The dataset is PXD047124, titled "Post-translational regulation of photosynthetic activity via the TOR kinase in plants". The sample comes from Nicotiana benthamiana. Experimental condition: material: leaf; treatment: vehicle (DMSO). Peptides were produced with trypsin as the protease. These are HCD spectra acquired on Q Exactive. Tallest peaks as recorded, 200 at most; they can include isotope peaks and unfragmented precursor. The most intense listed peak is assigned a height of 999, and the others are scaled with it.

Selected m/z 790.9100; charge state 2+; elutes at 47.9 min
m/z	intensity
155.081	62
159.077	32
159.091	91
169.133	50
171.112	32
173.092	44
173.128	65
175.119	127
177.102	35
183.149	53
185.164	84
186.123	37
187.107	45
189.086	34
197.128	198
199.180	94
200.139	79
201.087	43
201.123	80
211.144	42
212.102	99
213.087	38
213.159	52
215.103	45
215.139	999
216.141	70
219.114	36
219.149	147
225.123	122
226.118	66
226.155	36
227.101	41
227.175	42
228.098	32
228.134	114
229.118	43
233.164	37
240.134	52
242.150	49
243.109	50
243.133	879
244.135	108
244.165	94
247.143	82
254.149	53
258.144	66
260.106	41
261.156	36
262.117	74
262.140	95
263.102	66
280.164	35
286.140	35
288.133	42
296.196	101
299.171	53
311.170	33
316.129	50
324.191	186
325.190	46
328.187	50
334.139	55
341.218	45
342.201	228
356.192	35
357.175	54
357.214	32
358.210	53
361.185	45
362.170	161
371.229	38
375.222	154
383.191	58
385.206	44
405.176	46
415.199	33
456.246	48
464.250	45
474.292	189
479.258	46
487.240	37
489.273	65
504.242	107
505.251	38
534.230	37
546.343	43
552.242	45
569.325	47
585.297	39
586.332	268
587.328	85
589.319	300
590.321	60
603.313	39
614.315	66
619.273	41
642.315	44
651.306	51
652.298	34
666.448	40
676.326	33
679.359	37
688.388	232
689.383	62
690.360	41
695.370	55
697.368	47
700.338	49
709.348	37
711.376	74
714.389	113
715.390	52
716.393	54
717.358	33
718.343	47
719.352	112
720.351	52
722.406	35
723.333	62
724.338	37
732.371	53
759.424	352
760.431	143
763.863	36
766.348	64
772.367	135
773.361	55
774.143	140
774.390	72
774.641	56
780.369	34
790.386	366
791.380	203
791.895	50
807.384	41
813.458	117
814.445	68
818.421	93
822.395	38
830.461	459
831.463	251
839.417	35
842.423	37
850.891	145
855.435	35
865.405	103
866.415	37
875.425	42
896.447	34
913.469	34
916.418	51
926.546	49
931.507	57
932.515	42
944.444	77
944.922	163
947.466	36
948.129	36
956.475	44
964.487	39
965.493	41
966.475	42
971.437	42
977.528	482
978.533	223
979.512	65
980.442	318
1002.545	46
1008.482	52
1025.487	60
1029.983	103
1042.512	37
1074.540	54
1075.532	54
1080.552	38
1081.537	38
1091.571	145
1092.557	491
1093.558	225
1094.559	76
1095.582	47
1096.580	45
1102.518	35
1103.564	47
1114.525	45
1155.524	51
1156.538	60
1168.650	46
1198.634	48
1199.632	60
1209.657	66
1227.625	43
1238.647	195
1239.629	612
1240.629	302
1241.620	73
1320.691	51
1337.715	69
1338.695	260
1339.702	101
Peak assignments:
- 262.140: y2 +DK
- 375.222: y3 +L
- 474.292: y4 +V
- 589.319: y5 +D
- 688.388: y6 +V
- 759.424: y7 +A
- 830.461: y8 +A
- 977.528: y9 +F
- 1092.557: y10 +N[+0.9840]
- 1239.629: y11 +F
- 1338.695: y12 +V
- 243.133: b2 +EI
- 342.201: b3 +V
- 489.273: b4 +F
- 822.395: b7 +N[+0.9840]FA
- 357.214: y3-H2O
- 1074.540: y10-H2O
- 1320.691: y12-H2O
- 225.123: b2-H2O
- 324.191: b3-H2O
- 875.425: b8-H2O
- 215.139: a2
- 171.112: internal AV
- 185.164: internal IV-CO
- 187.107: internal VD-CO
- 201.123: internal LD-CO
- 213.159: internal IV
- 215.103: internal VD
- 219.114: internal FA
- 219.149: internal VF-CO
- 229.118: internal LD
- 242.150: internal AAV
- 247.143: internal VF
- 263.102: internal FN[+0.9840]
- 286.140: internal AVD
- 328.187: internal DVL
- 334.139: internal N[+0.9840]FA
- 357.175: internal AAVD
- 362.170: internal VFN[+0.9840]
- 385.206: internal AVDV
- 405.176: internal N[+0.9840]FAA
- 216.141: a2 M+1
- 244.135: b2 M+1
- 590.321: y5 M+1
- 760.431: y7 M+1
- 831.463: y8 M+1
- 978.533: y9 M+1
- 1093.558: y10 M+1
- 1094.559: y10 M+2
- 1240.629: y11 M+1
- 1339.702: y12 M+1
Matches:
* EIVFN[+0.9840]FAAVDVLDK [0.95]
* EIVFNFAAVDVLDK via the M+1 peak [0.05]
Calculated monoisotopic mass: 1579.8134 Da; Precursor mass error: -5.0 ppm; Bond coverage: 11 of 13; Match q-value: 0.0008; Neutral mass: 1579.805 Da; Stretches of unproven order: E1-I2, D13-K14